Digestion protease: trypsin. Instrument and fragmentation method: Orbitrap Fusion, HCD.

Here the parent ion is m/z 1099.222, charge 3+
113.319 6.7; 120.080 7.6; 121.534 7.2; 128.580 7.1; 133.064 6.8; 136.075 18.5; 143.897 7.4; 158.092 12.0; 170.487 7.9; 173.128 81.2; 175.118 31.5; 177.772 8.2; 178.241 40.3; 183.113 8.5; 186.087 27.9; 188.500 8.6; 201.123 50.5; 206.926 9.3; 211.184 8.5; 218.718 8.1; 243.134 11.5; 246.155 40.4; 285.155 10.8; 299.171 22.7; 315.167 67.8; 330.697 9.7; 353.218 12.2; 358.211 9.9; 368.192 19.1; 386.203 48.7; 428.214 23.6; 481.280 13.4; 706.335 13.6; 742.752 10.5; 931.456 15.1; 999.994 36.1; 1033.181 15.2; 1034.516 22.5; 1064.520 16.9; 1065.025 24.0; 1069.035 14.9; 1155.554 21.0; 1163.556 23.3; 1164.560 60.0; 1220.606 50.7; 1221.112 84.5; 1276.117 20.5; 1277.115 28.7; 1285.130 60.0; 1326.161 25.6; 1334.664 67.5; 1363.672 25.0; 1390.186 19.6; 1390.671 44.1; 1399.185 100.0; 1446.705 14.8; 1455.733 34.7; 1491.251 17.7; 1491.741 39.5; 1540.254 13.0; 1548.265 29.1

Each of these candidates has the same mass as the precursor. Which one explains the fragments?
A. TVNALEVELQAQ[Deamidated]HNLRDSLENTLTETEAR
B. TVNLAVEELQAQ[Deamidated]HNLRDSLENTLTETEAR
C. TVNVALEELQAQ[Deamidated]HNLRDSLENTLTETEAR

Select A (TVNALEVELQAQ[Deamidated]HNLRDSLENTLTETEAR). Match counts for b and y ions: 19 for A, 16 for B and 15 for C.

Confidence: 95%
Marked peaks: {"y24++": 1399.185, "y21++ iso1": 1221.112, "a2+": 173.128, "b3+": 315.167, "y23++": 1334.664, "y22++": 1285.130, "y21++": 1220.606, "b2+": 201.123, "b4+": 386.203, "y24-NH3++": 1390.671, "y2+": 246.155, "y26++ iso1": 1491.741, "y17++": 999.994, "y25++": 1455.733, "y1+": 175.118, "y27++": 1548.265, "int NA": 186.087, "y23-NH3++": 1326.161, "y12+": 1363.672, "y18++ iso1": 1065.025, "int NALE": 428.214, "y10+": 1163.556, "int NAL": 299.171, "y9+": 1034.516, "y20-NH3++": 1155.554, "y22-H2O++": 1276.117, "y24-H2O++": 1390.186, "b4-H2O+": 368.192, "y26++": 1491.251, "y18++": 1064.520, "y16++": 931.456, "y25-H2O++": 1446.705, "y6+": 706.335, "b5-H2O+": 481.280, "y1-NH3+": 158.092, "int LE": 243.134, "int VNA": 285.155, "a4+": 358.211, "b2-H2O+": 183.113}